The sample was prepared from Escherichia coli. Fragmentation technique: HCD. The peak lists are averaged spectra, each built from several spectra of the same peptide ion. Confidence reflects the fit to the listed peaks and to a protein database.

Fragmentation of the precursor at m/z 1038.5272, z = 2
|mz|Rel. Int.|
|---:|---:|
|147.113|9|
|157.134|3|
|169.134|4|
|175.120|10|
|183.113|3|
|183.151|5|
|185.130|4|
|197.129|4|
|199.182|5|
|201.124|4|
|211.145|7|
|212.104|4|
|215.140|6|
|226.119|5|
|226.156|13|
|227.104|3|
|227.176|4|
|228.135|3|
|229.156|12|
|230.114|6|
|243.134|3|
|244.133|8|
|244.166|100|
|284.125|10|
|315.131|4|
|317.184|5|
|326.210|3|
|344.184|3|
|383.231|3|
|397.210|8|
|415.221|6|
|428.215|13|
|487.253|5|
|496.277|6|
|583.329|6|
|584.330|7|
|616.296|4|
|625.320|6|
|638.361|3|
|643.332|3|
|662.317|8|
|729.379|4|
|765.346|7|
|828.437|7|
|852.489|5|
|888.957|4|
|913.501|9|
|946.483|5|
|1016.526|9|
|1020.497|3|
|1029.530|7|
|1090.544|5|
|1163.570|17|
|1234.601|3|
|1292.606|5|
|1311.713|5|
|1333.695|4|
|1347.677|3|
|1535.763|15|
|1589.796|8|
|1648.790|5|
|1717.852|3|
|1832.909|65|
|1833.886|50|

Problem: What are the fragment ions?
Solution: y1 +K = 147.11; y2 +P = 244.17; y4 +QD = 487.25; y5 +E = 616.30; y6 +L = 729.38; y8 +AI = 913.50; y12 = 1311.71; y14 +SD[Cation:Na] = 1535.76; y16 2+ +QI = 888.96; y17 2+ +D = 946.48; b2 +IA = 185.13; b4 +DQ = 428.22; b7 +ISD[Cation:Na] = 765.35; b11 = 1163.57; b12 +A = 1234.60; b13 +I = 1347.68; b15 +LE = 1589.80; b16 +Q = 1717.85; b17 +D = 1832.91; y2-H2O = 226.16; a2 = 157.13; p-H2O 2+ = 1029.53; int IS-H2O = 183.11; int IL-CO = 199.18; int IS = 201.12; int LE-CO = 215.14; int IL = 227.18; int LE = 243.13; int ADQ = 315.13; b17 M+1 = 1833.89

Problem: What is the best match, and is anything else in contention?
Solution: IADQISDAVLDAILEQDPK + a sodium ion in place of a proton (+21.982 Da) (site open) - 0.99

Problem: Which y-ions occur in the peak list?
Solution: y1, y2, y4, y5, y6, y8, y12, y14, y16 and y17.

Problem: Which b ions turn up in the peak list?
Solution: b2, b4, b7, b11, b12, b13, b15, b16 and b17.

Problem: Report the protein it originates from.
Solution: S-adenosylmethionine synthase (metK, P0A817), residues 19 to 37.